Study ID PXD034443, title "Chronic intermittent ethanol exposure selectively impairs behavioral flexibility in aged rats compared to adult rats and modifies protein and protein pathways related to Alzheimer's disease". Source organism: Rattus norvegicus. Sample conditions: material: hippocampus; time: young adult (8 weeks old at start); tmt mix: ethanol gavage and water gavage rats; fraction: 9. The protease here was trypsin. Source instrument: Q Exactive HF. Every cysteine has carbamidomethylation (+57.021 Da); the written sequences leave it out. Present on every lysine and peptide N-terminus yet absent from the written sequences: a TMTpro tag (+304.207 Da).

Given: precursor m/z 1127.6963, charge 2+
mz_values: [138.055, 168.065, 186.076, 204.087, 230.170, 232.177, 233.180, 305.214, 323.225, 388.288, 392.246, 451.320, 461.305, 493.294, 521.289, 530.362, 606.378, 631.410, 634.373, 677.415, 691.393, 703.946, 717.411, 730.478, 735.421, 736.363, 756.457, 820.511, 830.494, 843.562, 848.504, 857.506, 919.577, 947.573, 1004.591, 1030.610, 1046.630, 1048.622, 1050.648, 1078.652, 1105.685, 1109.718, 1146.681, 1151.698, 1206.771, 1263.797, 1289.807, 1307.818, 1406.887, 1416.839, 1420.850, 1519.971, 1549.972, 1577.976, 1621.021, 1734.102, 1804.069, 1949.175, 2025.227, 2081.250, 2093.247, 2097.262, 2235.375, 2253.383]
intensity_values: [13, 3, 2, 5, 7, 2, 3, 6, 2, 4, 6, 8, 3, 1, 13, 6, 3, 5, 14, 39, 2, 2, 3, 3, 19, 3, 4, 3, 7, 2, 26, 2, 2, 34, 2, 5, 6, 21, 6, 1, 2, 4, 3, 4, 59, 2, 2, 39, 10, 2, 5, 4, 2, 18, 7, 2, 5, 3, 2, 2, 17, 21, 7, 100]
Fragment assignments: 305.214 tag ion, 392.246 b1, 451.320 y1, 493.294 a2, 521.289 b2, 530.362 int PK, 606.378 a3, 631.410 int TPK, 634.373 b3, 677.415 y3, 703.946 y7++, 717.411 b4-H2O, 730.478 int VTPK, 735.421 b4, 756.457 int PKPE, 820.511 a5, 830.494 b5-H2O, 848.504 b5, 919.577 a6, 947.573 b6, 1030.610 b7-H2O, 1048.622 b7, 1109.718 y4, 1206.771 y5, 1289.807 y6-H2O, 1307.818 y6, 1406.887 y7, 1519.971 y8, 1549.972 a9, 1577.976 b9, 1621.021 y9, 1734.102 y10, 1804.069 b11
ID: SEITLVTPKPEK [very strong, 99%]
Theoretical neutral mass: 2253.3766 Da
Backbone bonds with an ion: 10 of 11
Protein match: Coatomer subunit gamma-2 (Copg2, D4ABY2)
Residues: 590-601
Organism: Rattus norvegicus